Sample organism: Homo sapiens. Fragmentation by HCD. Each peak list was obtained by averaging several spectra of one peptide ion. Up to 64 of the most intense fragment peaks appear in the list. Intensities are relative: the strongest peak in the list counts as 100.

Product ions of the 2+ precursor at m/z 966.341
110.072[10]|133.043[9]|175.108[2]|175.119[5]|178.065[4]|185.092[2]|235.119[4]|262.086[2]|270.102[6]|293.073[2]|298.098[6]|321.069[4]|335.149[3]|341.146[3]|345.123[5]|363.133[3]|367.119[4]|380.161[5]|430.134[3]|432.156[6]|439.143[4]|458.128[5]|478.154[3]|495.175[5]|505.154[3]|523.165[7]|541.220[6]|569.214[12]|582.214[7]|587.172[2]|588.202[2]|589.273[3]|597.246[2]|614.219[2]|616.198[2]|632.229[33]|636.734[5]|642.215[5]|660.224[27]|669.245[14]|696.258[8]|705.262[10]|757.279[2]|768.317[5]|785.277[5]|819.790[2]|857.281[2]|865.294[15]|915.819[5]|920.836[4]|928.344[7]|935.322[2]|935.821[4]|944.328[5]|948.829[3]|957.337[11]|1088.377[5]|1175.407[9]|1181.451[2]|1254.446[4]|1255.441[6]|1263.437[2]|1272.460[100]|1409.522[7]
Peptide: TTC(cam)C(cam)HPSC(cam)C(cam)VSSC(cam)C(cam)R
Estimated confidence: 0.99
Not ruled out: none found
Formula: C69H114N26O27S6 | Intensity explained: 82% | Stretches of unproven order: S12-C13
Annotation:
1272.460 → y10
632.229 → b10++
660.224 → b5
865.294 → y13++
669.245 → y5
957.337 → precursor-H2O++
705.262 → y11++
110.072 → immonium H
1175.407 → y9
133.043 → immonium C(cam)
696.258 → y11-H2O++
523.165 → b4
928.344 → y7
582.214 → y4
1409.522 → y11
1255.441 → y10-NH3
298.098 → C(cam)H internal
270.102 → C(cam)H-CO internal
642.215 → b5-H2O
495.175 → a4
345.123 → b3-H2O
1088.377 → y8
636.734 → y10++
915.819 → y14++
768.317 → y6
175.119 → y1
458.128 → C(cam)C(cam)H internal
785.277 → y12++
235.119 → HP internal
1254.446 → y10-H2O
321.069 → C(cam)C(cam) internal
505.154 → b4-H2O
335.149 → y2
363.133 → b3
478.154 → y3-NH3
1263.437 → b10
588.202 → y9++
175.108 → a2
293.073 → C(cam)C(cam)-CO internal
757.279 → b6
185.092 → b2-H2O
262.086 → TC(cam) internal